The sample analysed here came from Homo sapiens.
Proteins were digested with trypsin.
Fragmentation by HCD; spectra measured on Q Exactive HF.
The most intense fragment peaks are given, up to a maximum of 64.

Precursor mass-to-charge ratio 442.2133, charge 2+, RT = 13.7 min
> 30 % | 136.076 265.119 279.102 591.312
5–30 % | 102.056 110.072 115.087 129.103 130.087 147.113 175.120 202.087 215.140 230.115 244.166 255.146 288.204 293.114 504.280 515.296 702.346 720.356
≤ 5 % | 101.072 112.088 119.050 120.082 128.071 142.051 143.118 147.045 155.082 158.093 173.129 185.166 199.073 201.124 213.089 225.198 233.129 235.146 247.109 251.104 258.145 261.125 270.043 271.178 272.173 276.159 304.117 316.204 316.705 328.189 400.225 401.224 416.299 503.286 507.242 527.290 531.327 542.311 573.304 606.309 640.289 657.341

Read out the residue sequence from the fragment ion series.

In neutral form, the 2+ precursor at m/z 442.2133 has a mass of 882.412 Da.

y ions in order from the C-terminus, measured from water plus a proton (19.018):
y1 175.120: +156.102 = R
y2 288.204: +113.084 = L/I
y4 504.280: +216.076 = a gap consistent with C + L/I, or D + T, or E + S
y5 591.312: +87.032 = S
y6 720.356: +129.044 = E
Difference between MH+ and the last y ion: 163.06 = Y

Result: YES<216.076>LR, incomplete where a mass is shown. L stands for leucine or isoleucine, which have the same mass.

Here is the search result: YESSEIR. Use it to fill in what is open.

The gap of 216.076 is SE, calculated 216.075.
Whole peptide: calculated 882.408 Da, measured 882.412.

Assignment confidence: 0.99
What each peak is: Imm-Y (136.076), y5 (591.312), a2 (265.119), y6 (720.356), y1 (175.120), y2 (288.204), Imm-E (102.056), y6-H2O (702.346), b2 (293.114), y4 (504.280), Imm-R-NH3 (112.088), y5-H2O (573.304), y2-NH3 (271.178), y1-NH3 (158.093), y3-NH3 (400.225), ESS internal (304.117)